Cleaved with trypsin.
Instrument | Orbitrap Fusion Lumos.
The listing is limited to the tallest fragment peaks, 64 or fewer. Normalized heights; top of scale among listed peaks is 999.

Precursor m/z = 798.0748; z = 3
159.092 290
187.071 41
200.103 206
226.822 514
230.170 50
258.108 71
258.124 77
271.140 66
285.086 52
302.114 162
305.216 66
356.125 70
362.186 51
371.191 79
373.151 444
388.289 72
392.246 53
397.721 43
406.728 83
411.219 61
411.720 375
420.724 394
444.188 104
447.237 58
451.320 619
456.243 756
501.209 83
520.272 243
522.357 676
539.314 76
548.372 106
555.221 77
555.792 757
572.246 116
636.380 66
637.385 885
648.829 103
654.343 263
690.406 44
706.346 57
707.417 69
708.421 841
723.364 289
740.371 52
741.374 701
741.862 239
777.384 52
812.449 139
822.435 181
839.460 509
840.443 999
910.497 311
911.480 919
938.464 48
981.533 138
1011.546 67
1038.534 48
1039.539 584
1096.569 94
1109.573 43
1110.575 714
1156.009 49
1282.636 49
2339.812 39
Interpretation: (tmtpro)-SFDSVAQAWDAAMADAK(tmtpro)
Conf.: very high
Modified residues: a TMTpro tag on the N-terminus and a TMTpro tag on K17 | Calculated monoisotopic mass: 2391.2026 Da | Mass error: -0.0 ppm | Matched intensity: 72% | Cleavages seen: 16 of 16 | Neutral mass: 2391.203 Da
Explained peaks: 159.092 [Imm-W]; 187.071 [internal DA]; 200.103 [internal AQ]; 258.108 [internal DAA]; 258.124 [internal AW]; 271.140 [internal AQA]; 302.114 [internal WD]; 305.216 [tag ion]; 373.151 [internal AWD]; 392.246 [b1+]; 411.720 [y5-NH3++]; 444.188 [internal AWDA]; 447.237 [y6-NH3++]; 451.320 [y1+]; 501.209 [internal QAWD]; 522.357 [y2+]; 539.314 [b2+]; 637.385 [y3+]; 654.343 [b3+]; 690.406 [y4-H2O+]; 708.421 [y4+]; 723.364 [b4-H2O+]; 741.374 [b4+]; 812.449 [a5+]; 822.435 [b5-H2O+]; 839.460 [y5+]; 840.443 [b5+]; 910.497 [y6+]; 911.480 [b6+]; 981.533 [y7+]; 1011.546 [a7+]; 1039.539 [b7+]; 1096.569 [y8+]; 1110.575 [b8+]; 1282.636 [y9+]